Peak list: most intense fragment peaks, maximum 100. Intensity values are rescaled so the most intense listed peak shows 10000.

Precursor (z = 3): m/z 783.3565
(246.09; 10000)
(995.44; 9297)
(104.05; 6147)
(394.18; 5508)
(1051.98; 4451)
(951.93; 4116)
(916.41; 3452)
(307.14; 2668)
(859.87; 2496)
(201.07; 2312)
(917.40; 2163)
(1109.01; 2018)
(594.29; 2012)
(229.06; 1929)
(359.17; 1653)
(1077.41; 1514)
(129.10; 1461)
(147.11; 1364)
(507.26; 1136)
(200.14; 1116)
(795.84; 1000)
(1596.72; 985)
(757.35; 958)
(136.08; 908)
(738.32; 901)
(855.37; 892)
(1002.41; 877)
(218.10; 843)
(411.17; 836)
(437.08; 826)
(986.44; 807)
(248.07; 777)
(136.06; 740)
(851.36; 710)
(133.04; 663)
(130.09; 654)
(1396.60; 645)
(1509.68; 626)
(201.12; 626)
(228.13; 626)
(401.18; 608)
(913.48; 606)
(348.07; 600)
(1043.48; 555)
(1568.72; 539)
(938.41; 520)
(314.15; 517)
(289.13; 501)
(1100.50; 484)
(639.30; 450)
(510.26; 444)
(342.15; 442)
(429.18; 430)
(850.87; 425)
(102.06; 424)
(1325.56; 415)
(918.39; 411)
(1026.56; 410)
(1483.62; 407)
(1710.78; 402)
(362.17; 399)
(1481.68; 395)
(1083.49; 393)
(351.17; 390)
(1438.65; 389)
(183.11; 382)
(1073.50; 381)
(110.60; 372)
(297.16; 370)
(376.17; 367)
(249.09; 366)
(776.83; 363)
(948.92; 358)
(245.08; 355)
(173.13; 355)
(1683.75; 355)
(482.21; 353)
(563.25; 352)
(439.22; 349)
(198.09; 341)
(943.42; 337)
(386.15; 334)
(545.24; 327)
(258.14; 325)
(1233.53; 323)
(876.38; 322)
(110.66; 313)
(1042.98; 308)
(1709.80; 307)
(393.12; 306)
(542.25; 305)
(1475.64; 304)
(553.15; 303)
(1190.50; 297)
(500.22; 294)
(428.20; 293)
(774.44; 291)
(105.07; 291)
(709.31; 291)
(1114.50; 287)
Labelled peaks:
* 102.06 = immonium E
* 104.05 = immonium M
* 129.10 = y_1-H2O
* 130.09 = y_1-NH3
* 133.04 = immonium C(cam)
* 136.08 = immonium Y
* 147.11 = y_1
* 173.13 = internal-LS-CO
* 183.11 = internal-LS-H2O
* 200.14 = internal-NL-CO
* 201.12 = internal-LS
* 218.10 = a_2
* 228.13 = internal-NL
* 229.06 = b_2-NH3
* 246.09 = b_2
* 248.07 = internal-SC[Carbamidomethyl]
* 289.13 = y_5-NH3 2+
* 307.14 = y_2
* 342.15 = b_3-NH3
* 359.17 = b_3
* 376.17 = y_3-H2O
* 394.18 = y_3
* 428.20 = b_4-H2O
* 429.18 = b_4-NH3
* 500.22 = b_5-NH3
* 507.26 = y_4
* 594.29 = y_5
* 738.32 = y_11 2+
* 757.35 = y_6
* 795.84 = y_12 2+
* 850.87 = y_13-H2O 2+
* 851.36 = y_13-NH3 2+
* 859.87 = y_13 2+
* 916.41 = y_14 2+
* 951.93 = y_15 2+
* 986.44 = y_16-H2O 2+
* 995.44 = y_16 2+
* 1042.98 = y_17-H2O 2+
* 1043.48 = y_17-NH3 2+
* 1051.98 = y_17 2+
* 1077.41 = y_8
* 1100.50 = y_18-NH3 2+
* 1109.01 = y_18 2+
* 1190.50 = y_9
* 1475.64 = y_11
Assignment: MNLSAIQDREIC[Carbamidomethyl]C[Carbamidomethyl]YSISC[Carbamidomethyl]K (confidence 0.99)
Modifications: carbamidomethylation on C12, carbamidomethylation on C13 and carbamidomethylation on C18; Calculated mass: 2347.0429 Da; Precursor neutral mass: 2347.048 Da

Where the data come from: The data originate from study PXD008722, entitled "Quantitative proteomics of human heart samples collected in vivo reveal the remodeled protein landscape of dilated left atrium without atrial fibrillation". The sample under study is from Homo sapiens. Sample details: material: right atrium biopsy; clinical group: mitral valve regurgitation; fraction: 10. The digesting enzyme was trypsin. Acquisition: HCD on Q Exactive.